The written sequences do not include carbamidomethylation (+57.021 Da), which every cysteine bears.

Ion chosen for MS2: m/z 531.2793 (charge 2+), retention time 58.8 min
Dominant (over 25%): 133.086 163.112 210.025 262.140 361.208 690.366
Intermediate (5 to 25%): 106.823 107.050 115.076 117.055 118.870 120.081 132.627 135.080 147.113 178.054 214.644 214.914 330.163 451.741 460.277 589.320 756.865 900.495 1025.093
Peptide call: [Gln->pyro-Glu]-QFLTEVVDK
Estimated confidence: 99%
Mods: cyclisation to pyroglutamate on the N-terminus; Precursor error: -0.0 ppm; Share of listed intensity explained: 37%; Cleavages seen: 6 of 8; Observed mass: 1060.544 Da; Stretches of unproven order: Q1-L3
Explained peaks: [(120.081, "F immonium"), (147.113, "y1"), (262.140, "y2"), (330.163, "internal TEV"), (361.208, "y3"), (460.277, "y4"), (589.320, "y5"), (690.366, "y6")]

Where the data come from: The peptides come from proteins digested with trypsin. MS2 spectra: HCD, acquired on Q Exactive.